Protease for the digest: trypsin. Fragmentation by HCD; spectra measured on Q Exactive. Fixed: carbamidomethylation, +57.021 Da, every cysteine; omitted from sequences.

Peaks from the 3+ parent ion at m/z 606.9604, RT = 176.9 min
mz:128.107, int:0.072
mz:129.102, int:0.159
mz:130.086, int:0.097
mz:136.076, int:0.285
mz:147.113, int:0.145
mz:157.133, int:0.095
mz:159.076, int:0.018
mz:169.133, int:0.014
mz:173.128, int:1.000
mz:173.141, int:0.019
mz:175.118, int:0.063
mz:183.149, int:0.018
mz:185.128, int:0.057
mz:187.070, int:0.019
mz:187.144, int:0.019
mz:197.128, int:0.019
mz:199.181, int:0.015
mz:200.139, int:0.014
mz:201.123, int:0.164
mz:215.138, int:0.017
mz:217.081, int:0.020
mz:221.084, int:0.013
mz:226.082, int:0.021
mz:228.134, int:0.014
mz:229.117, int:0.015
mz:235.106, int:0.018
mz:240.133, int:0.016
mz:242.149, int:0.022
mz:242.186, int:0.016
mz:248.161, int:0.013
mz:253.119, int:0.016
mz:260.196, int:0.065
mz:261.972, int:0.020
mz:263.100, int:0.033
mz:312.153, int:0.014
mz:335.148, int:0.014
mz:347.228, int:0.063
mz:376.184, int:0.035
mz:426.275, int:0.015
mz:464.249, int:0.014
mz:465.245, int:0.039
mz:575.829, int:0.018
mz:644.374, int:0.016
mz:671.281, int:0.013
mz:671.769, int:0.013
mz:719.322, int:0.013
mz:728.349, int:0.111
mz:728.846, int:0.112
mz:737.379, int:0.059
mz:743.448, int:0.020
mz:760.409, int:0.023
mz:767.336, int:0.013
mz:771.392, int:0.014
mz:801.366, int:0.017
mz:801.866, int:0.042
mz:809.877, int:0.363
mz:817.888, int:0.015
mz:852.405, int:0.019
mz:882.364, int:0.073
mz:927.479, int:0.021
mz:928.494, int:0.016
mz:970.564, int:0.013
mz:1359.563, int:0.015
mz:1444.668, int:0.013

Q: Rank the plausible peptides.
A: SIYGNRFEDENFSLK, very high, 99%

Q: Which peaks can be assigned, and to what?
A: 129.10 y1-H2O | 130.09 y1-NH3 | 136.08 Imm-Y | 147.11 y1 | 173.13 a2 | 201.12 b2 | 235.11 internal-FS | 242.19 y2-H2O | 260.20 y2 | 347.23 y3 | 728.35 y12 2+ | 728.85 y12 2+ iso1 | 737.38 y6 | 801.37 y13-NH3 2+ | 809.88 y13 2+ | 852.41 y7

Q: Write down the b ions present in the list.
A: b2.